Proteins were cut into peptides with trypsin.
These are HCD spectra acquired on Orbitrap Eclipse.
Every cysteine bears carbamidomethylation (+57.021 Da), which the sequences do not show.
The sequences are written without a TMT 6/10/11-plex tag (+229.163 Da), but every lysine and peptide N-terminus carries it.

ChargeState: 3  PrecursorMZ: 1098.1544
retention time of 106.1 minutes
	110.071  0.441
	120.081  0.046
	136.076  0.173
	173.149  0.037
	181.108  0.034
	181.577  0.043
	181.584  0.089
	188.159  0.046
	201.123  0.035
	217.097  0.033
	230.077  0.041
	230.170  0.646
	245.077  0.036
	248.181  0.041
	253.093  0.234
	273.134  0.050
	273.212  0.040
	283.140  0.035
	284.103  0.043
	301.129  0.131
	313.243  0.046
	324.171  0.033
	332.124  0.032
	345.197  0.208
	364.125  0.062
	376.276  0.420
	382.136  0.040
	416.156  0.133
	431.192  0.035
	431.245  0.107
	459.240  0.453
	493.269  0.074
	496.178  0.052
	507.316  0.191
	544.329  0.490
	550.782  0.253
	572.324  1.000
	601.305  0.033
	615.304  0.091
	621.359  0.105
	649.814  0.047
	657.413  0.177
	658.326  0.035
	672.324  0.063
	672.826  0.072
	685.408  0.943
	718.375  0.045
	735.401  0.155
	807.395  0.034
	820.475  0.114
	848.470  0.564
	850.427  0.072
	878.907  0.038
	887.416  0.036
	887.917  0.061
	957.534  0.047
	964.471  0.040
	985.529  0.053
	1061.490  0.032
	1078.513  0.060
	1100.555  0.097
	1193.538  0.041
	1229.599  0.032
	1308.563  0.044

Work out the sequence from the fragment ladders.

At charge 3+, a precursor m/z of 1098.1544 gives a neutral mass of 3291.441 Da.

Starting from water plus a proton (19.018), the y series reads from the C-terminus:
y1 376.276: +357.258 = K(+229.16)
y2 507.316: +131.040 = M
y3 621.359: +114.043 = N
y4 735.401: +114.042 = N
y5 850.427: +115.026 = D
y6 964.471: +114.044 = N
y7 1078.513: +114.042 = N
y8 1193.538: +115.025 = D
y9 1308.563: +115.025 = D
Remaining mass between the last y ion and MH+: 1983.89 = an open gap

b-ion ladder, read starting at the N-terminus, from a single proton (1.007):
b1 345.197: +344.190 = D with the terminal +229.16
b2 459.240: +114.043 = N
b3 572.324: +113.084 = L/I
b4 685.408: +113.084 = L/I
b5 848.470: +163.062 = Y
b6 985.529: +137.059 = H
b7 1100.555: +115.026 = D
b8 1229.599: +129.044 = E

b 1229.599 plus y 1308.563 differs from the neutral mass plus two protons by 755.29 = an open gap

Reading, N- to C-terminus: DNLLYHDE<755.29>DDNNDNNMK (unresolved stretches are given as masses). L is written for L/I.

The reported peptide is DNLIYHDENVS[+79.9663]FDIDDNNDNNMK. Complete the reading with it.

NVS[+79.9663]FDI accounts for the 755.29 gap (calc. 755.289).
The peptide's calculated mass is 3291.443 Da.

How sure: firm
Annotated peaks:
  376.276 y1
  507.316 y2
  621.359 y3
  735.401 y4
  850.427 y5
  964.471 y6
  1078.513 y7
  1193.538 y8
  1308.563 y9
  345.197 b1
  459.240 b2
  572.324 b3
  685.408 b4
  848.470 b5
  985.529 b6
  493.269 b6++
  1100.555 b7
  550.782 b7++
  1229.599 b8
  615.304 b8++
  672.324 b9++
  718.375 y4-NH3
  1061.490 y7-NH3
  887.416 b13-H3PO4++
  431.245 a2
  544.329 a3
  657.413 a4
  820.475 a5
  957.534 a6
  230.077 int. DN
  245.077 int. DE
  253.093 int. HD
  273.134 int. YH-CO
  301.129 int. YH
  364.125 int. HDE-H2O
  382.136 int. HDE
  416.156 int. YHD
  496.178 int. HDEN
  110.071 imm(H)
  120.081 imm(F)
  136.076 imm(Y)
  230.170 tag ion
  672.826 b9++ isotope
  887.917 b13-H3PO4++ isotope